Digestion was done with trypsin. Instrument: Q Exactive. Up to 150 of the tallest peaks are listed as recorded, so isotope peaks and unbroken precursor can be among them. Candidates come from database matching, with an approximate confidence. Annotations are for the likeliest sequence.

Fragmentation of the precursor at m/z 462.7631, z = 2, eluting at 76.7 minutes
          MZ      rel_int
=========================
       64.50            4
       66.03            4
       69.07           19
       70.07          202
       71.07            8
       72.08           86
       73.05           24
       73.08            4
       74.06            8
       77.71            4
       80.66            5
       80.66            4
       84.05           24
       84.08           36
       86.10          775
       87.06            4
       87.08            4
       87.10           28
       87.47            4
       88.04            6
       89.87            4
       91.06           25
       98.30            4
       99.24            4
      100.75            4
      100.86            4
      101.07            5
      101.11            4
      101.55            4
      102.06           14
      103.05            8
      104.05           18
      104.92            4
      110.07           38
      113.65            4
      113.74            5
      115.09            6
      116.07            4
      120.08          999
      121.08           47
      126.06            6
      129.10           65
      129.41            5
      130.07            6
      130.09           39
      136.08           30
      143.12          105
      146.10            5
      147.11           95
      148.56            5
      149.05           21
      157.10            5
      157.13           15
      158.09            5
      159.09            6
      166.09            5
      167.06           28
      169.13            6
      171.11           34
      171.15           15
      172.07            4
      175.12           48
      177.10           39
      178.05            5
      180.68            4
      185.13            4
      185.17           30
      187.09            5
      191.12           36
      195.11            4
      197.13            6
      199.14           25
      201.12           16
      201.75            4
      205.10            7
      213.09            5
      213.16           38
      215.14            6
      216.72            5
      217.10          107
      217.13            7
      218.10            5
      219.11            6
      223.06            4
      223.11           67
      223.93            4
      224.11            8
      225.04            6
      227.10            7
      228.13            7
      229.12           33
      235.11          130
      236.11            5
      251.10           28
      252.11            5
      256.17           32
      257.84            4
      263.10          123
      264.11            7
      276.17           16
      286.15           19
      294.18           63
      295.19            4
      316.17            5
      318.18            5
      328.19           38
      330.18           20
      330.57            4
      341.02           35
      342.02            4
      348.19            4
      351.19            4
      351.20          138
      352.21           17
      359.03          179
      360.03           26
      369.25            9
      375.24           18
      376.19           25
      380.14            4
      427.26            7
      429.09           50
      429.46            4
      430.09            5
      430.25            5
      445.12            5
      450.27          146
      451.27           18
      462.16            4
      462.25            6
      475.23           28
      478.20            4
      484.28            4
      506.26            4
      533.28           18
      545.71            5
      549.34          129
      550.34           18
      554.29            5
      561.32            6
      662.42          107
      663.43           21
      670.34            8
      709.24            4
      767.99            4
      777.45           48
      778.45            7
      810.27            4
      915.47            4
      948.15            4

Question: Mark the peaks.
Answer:
147.11 → y1 +K
294.18 → y2 +F
351.20 → y3 +G
450.27 → y4 +V
549.34 → y5 +V
662.42 → y6 +I
777.45 → y7 +D
263.10 → b2 +FD
376.19 → b3 +I
129.10 → y1-H2O
130.09 → y1-NH3
276.17 → y2-H2O
235.11 → a2
348.19 → a3
157.10 → int VG
171.15 → int VV-CO
177.10 → int GF-CO
185.17 → int IV-CO
199.14 → int VV
201.12 → int DI-CO
205.10 → int GF
213.16 → int IV
229.12 → int DI
256.17 → int VVG
328.19 → int DIV
369.25 → int IVVG
427.26 → int DIVV
72.08 → Imm-V
84.08 → Imm-K-NH3
86.10 → Imm-L/I
88.04 → Imm-D
101.11 → Imm-K
120.08 → Imm-F
73.08 → Imm-V isotope
87.10 → Imm-L/I isotope
121.08 → Imm-F isotope
236.11 → a2 isotope
264.11 → b2 isotope
295.19 → y2 isotope
352.21 → y3 isotope
451.27 → y4 isotope
550.34 → y5 isotope
663.43 → y6 isotope
778.45 → y7 isotope

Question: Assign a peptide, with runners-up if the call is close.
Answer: FDIVVGFK
Estimated confidence: near certain

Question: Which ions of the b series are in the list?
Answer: b2 and b3.